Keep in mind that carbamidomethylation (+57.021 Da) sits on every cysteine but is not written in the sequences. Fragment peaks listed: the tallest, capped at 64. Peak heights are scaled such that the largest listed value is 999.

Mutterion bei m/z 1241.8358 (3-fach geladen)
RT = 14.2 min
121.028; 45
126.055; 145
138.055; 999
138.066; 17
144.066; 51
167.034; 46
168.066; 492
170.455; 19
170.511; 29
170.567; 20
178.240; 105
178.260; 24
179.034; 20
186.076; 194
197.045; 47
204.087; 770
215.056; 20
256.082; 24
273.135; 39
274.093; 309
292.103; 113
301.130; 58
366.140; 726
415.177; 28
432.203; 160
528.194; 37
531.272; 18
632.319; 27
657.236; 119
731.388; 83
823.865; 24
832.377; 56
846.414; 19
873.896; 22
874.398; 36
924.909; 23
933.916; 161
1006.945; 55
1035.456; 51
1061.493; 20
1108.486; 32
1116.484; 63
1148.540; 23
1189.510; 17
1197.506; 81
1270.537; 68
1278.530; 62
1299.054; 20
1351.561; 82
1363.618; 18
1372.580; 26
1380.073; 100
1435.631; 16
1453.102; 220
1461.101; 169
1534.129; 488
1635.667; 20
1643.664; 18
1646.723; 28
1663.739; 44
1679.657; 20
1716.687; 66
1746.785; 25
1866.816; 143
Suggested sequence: HYTN[Glycan:HexNAc4Hex5Fuc1NeuAc1]SSQDVTVPCR (probable)
Chemical formula: C147H235N27O82S
Theoretical neutral mass: 3722.4770 Da
Mass error: +2.3 ppm
Bond coverage: 7 of 13
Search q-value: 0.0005
Measured neutral mass: 3722.486 Da
Residues whose order the peaks leave open: H1-Y2, T3-N4, S5-Q7, P12-R14
Assigned peaks:
432.203 y3
531.272 y4
632.319 y5
731.388 y6
846.414 y7
1148.540 y10
1363.618 y12
301.130 b2
415.177 y3-NH3
273.135 a2
138.055 oxonium HexNAc fragment
144.066 oxonium HexNAc fragment
168.066 oxonium HexNAc-2H2O
186.076 oxonium HexNAc-H2O
204.087 oxonium HexNAc
274.093 oxonium NeuAc-H2O
292.103 oxonium NeuAc
366.140 oxonium HexHexNAc
528.194 oxonium Hex2HexNAc
657.236 oxonium HexHexNAcNeuAc
832.377 Y0^2
933.916 Y1^2
1006.945 Y1+Fuc^2
1035.456 Y2^2
1108.486 Y2+Fuc^2
1116.484 Y3^2
1197.506 Y4^2
1278.530 Y5^2
1663.739 Y0
1866.816 Y1

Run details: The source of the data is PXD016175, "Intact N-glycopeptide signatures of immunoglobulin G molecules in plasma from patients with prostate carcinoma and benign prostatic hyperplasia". Sample source (organism): Homo sapiens. Conditions of this sample: material: blood plasma, purified IgG; clinical group: prostate carcinoma; extract: HILIC N-glycopeptide enrichment. Peptides were produced with trypsin as the protease. Instrument = Orbitrap Fusion Lumos; fragmentation = HCD.